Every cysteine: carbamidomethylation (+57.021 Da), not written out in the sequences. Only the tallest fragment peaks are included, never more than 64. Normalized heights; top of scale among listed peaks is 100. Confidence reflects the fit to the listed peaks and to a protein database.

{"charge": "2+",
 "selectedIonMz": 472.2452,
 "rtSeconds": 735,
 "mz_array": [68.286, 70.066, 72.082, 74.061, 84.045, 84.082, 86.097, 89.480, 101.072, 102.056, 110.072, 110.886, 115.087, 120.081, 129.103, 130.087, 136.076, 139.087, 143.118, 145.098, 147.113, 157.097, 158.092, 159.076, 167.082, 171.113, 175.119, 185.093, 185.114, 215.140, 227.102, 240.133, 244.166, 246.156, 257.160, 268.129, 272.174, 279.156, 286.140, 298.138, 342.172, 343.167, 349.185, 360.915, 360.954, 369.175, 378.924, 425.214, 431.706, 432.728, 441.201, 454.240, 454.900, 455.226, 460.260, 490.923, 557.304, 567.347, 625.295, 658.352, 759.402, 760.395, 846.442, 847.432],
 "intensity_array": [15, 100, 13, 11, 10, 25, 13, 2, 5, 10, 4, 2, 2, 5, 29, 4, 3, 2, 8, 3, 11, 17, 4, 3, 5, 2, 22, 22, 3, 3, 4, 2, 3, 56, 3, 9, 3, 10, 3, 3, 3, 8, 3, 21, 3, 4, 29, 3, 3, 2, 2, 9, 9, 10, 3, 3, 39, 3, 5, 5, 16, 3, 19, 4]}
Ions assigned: y1 at 175.119 | y2 at 272.174 | y4 at 460.260 | y5 at 557.304 | y5++ at 279.156 | y6 at 658.352 | y7 at 759.402 | y8 at 846.442 | b2 at 185.093 | b3 at 286.140 | y1-NH3 at 158.092 | b2-H2O at 167.082 | b3-H2O at 268.129 | b4-H2O at 369.175 | a2 at 157.097 | Imm-P at 70.066 | Imm-T at 74.061
Top hit: PSTTPTSPR (confidence 0.99)
Chemical formula: C39H66N12O15; Backbone bonds with an ion: 7 of 8; Observed mass: 942.476 Da; Order taken from the database: T6-S7

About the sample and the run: The sample comes from Homo sapiens. Sample conditions: material: erythroid cells differentiated from umbilical cord blood; fraction: SCX fraction 2; method: label-free, Q Exactive. Cleavage enzyme: trypsin. Fragment ions were generated by HCD.